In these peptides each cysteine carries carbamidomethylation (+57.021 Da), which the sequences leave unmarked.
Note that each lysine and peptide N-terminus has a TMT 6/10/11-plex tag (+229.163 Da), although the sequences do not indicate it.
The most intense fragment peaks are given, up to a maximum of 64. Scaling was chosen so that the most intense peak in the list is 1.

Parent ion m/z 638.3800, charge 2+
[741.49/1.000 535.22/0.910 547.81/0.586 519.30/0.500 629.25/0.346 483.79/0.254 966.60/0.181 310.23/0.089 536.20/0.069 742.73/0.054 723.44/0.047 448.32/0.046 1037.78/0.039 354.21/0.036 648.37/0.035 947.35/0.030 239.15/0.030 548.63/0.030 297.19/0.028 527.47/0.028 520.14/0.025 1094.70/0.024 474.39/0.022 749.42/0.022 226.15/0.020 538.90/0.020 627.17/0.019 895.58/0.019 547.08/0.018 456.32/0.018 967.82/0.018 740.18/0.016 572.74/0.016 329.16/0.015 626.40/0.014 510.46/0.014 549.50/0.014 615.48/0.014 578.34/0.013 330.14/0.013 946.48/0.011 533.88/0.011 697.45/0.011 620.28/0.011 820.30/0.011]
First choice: LIATLPGAAGY (99%)
PTMs: only the fixed ones
Formula: C57[13C]4H99N12[15N]O16
Calculated monoisotopic mass: 1274.7437 Da
Precursor error: +1.3 ppm
Bond coverage: 6 of 10
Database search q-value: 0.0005
Protein: Uncharacterized protein (PAPYR_5081, A0ABQ8UQP4)
Position in protein: 82-92
Measured neutral mass: 1274.745 Da
Cleavage: one end was not made by the enzyme
Residues whose order the peaks leave open: L1-A3, P6-A8
Peaks accounted for:
y2+ 239.15
y3+ 310.23
b3+ 527.47
y6+ 535.22
y6+ 13C 536.20
precursor-H2O++ 629.25
y7+ 648.37
b5-H2O+ 723.44
b5+ 741.49
y8+ 749.42
b8+ 966.60
b9+ 1037.78
b10+ 1094.70

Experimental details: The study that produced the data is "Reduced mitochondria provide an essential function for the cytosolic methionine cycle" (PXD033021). The sample was prepared from Paratrimastix pyriformis. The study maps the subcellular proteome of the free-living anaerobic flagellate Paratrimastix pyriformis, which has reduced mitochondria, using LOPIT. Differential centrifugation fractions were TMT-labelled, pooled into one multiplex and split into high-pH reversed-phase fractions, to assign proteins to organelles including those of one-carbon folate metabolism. Sample details: material: cells; tmt channels: differential centrifugation subcellular fractions (LOPIT). The digestion used trypsin. The spectra come from Orbitrap Fusion, and fragmentation was by CID. The fragment scans are low resolution (about ±0.5 m/z).